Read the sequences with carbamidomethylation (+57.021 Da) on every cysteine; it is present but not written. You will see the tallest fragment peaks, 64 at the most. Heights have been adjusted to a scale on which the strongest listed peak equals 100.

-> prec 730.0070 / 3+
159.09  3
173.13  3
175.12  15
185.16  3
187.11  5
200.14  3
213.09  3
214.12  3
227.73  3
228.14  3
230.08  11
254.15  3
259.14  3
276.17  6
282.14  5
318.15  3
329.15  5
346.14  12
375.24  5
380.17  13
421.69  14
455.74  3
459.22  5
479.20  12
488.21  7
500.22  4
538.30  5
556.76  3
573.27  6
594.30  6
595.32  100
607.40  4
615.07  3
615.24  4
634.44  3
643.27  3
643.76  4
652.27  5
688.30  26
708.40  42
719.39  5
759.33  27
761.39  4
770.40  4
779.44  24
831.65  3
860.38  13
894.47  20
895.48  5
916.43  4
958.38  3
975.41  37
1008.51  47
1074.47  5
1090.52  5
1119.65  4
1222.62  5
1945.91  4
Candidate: [Acetyl]-M[Oxidation]DFINDATDVNDALGYVTR - 90%
Theoretical neutral mass: 2186.9790 Da
Matched intensity: 50%
Cleavages seen: 9 of 18
Protein's organism: Homo sapiens
Labelled peaks:
m/z 175.12: y1
m/z 200.14: IN-CO internal
m/z 214.12: VN internal
m/z 228.14: IN internal
m/z 230.08: ND internal
m/z 259.14: y2-NH3
m/z 276.17: y2
m/z 329.15: DVN internal
m/z 375.24: y3
m/z 538.30: y4
m/z 595.32: y5
m/z 708.40: y6
m/z 779.44: y7
m/z 894.47: y8
m/z 1008.51: y9

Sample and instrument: The biological source of the sample is Homo sapiens. The sample: material: lung tissue; clinical group: adjacent non-malignant lung tissue; method: nanoLC-MS/MS, Q Exactive Plus, data-dependent, label-free. The fragmentation method was HCD.